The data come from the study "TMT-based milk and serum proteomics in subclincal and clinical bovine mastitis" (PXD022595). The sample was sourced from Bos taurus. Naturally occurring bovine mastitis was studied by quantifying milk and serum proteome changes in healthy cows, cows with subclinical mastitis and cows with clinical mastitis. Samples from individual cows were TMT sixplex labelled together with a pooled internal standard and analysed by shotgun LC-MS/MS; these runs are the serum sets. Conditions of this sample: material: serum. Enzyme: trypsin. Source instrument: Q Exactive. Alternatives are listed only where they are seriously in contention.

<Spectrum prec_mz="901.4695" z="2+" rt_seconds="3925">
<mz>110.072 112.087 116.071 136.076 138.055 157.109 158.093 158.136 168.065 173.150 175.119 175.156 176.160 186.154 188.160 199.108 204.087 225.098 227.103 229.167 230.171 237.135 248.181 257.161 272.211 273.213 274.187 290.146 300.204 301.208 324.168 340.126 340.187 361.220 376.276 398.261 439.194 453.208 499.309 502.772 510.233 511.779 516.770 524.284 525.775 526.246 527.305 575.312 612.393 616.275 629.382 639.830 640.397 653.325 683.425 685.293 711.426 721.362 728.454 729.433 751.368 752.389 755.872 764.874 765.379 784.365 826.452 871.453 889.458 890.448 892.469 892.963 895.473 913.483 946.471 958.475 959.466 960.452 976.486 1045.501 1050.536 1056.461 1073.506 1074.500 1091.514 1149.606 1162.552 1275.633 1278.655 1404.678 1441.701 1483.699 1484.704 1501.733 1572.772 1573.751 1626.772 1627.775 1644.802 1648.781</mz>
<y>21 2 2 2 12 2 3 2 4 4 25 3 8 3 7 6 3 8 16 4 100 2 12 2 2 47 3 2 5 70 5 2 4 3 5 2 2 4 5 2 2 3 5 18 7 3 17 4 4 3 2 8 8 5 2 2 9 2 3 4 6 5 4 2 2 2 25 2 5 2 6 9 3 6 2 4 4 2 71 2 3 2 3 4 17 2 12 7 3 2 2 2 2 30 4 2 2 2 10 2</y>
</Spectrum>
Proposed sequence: [TMT6plex]-APEIAN[Deamidated]SHVEYSVR
Probability correct: 0.99
Runners-up: -
Modifications: a TMT 6/10/11-plex tag on the N-terminus and deamidation on N6; Chemical formula: C76[13C]4H125N20[15N]O26; Cleavages seen: 13 of 13; Species: Bos taurus; Order not fixed by the main ion series: none
Annotated peaks:
175.119,y1 +R
274.187,y2 +V
361.220,y3 +S
524.284,y4 +Y
653.325,y5 +E
752.389,y6 +V
889.458,y7 +H
976.486,y8 +S
1091.514,y9 +N[Deamidated]
1162.552,y10 +A
1275.633,y11 +I
1404.678,y12 +E
1501.733,y13 +P
751.368,y13²⁺
301.208,b1 +[TMT6plex]-A
398.261,b2 +P
527.305,b3 +E
711.426,b5 +IA
826.452,b6 +N[Deamidated]
913.483,b7 +S
1050.536,b8 +H
525.775,b8²⁺
1149.606,b9 +V
575.312,b9²⁺
1278.655,b10 +E
639.830,b10²⁺
721.362,b11²⁺ +Y
764.874,b12²⁺ +S
157.109,y1-H2O
158.093,y1-NH3
257.161,y2-NH3
958.475,y8-H2O
959.466,y8-NH3
1073.506,y9-H2O
1484.704,y13-NH3
895.473,b7-H2O
516.770,b8-H2O²⁺
755.872,b12-H2O²⁺
273.213,a1
499.309,a3
683.425,a5
892.469,precursor-H2O²⁺
892.963,precursor-NH3²⁺
199.108,internal PE-CO
225.098,internal SH
227.103,internal PE
237.135,internal HV
324.168,internal SHV
340.126,internal N[Deamidated]SH
340.187,internal PEI
439.194,internal N[Deamidated]SHV
453.208,internal SHVE
110.072,Imm-H
112.087,Imm-R-NH3
136.076,Imm-Y
230.171,whole tag
765.379,b12²⁺ M+1
1074.500,y9-H2O M+1